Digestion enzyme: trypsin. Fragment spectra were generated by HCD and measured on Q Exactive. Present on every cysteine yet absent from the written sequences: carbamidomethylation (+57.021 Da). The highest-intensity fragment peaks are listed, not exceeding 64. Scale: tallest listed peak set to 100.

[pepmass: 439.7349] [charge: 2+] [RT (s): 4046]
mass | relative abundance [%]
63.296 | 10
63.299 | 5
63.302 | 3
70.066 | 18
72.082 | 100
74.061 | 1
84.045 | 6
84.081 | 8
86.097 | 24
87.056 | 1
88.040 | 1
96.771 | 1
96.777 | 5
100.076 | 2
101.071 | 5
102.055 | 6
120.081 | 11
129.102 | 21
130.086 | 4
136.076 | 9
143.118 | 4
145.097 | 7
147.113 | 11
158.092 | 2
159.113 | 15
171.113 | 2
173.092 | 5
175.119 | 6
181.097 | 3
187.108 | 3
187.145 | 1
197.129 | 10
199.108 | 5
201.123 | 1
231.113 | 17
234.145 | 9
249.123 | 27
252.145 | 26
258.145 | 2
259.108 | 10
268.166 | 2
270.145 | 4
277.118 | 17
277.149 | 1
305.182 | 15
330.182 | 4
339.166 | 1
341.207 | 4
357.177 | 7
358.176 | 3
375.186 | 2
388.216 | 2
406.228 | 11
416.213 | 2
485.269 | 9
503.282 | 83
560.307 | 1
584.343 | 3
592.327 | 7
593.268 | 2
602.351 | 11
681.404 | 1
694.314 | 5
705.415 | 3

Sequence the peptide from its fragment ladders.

The neutral mass of the precursor (m/z 439.7349, 2+) is 877.455 Da.

y ladder from the C-terminus, baseline water + proton = 19.018:
y1 147.113: +128.095 = K
y2 234.145: +87.032 = S
y3 305.182: +71.037 = A
y4 406.228: +101.046 = T
y5 503.282: +97.054 = P
y6 602.351: +99.069 = V
Step from the last y ion to MH+: 276.11 = a gap (could be E + F, in either order)

From these steps alone: <276.11>VPTASK.

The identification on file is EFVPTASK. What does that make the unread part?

Gap 276.11 -> EF (276.111)
Peptide mass: 877.455 Da (calculated).

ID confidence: 0.99
Assigned peaks: 70.066 imm. P, 72.082 imm. V, 74.061 imm. T, 84.045 imm. E-18, 84.081 imm. K-17, 102.055 a1, 120.081 imm. F, 129.102 y1-18, 130.086 y1-17, 145.097 internal TA-28, 147.113 y1, 171.113 internal PT-28, 173.092 internal TA, 181.097 internal PT-18, 197.129 internal VP, 199.108 internal PT, 234.145 y2, 249.123 a2, 252.145 y5^2, 259.108 b2-18, 270.145 internal PTA, 277.118 b2, 305.182 y3, 357.177 internal PTAS, 358.176 b3-18, 388.216 y4-18, 406.228 y4, 485.269 y5-18, 503.282 y5, 584.343 y6-18, 602.351 y6